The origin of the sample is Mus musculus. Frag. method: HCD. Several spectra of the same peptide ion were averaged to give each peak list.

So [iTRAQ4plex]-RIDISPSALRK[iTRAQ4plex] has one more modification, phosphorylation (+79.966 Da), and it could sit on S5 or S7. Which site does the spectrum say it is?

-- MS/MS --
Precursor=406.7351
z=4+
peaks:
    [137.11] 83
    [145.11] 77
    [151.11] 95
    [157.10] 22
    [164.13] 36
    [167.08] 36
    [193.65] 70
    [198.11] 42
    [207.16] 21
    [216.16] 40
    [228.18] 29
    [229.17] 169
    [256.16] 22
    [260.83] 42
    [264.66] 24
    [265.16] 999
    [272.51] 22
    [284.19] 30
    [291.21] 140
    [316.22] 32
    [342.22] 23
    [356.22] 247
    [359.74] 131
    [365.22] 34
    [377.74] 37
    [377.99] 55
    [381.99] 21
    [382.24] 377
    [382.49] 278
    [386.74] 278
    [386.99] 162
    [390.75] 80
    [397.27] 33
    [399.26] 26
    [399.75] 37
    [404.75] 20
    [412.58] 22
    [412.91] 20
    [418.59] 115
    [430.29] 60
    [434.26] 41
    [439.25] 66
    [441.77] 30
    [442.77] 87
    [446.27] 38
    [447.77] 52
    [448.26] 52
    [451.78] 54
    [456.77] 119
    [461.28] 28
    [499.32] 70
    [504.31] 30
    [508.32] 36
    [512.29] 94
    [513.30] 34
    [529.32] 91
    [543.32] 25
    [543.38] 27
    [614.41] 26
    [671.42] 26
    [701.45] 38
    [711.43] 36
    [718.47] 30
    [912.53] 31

The modified site is S5, giving [iTRAQ4plex]-RIDIS[Phospho]PSALRK[iTRAQ4plex]. S5 accounts for y6+++ at 272.51, y5++ at 359.74 and y5 at 718.47, which S7 cannot do.

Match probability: 99%
Fragment annotation: {"whole tag": 145.11, "b1++": 151.11, "b3-H2O++": 256.16, "b3++": 265.16, "y6+++": 272.51, "y1": 291.21, "y4++": 316.22, "b5-H3PO4++": 356.22, "y5++": 359.74, "prec-H3PO4++++": 382.24, "prec-H3PO4++++ M+1": 382.49, "b2-NH3": 397.27, "y6-H2O++": 399.26, "y6-NH3++": 399.75, "b6-H3PO4++": 404.75, "y2-NH3": 430.29, "y7-H3PO4++": 442.77, "b7-H3PO4++": 448.26, "y8-H3PO4++": 499.32, "b3-NH3": 512.29, "b3-NH3 M+1": 513.30, "b3": 529.32, "y3-NH3": 543.38, "y4-NH3": 614.41, "y5-NH3": 701.45, "b5-H3PO4": 711.43, "y5": 718.47}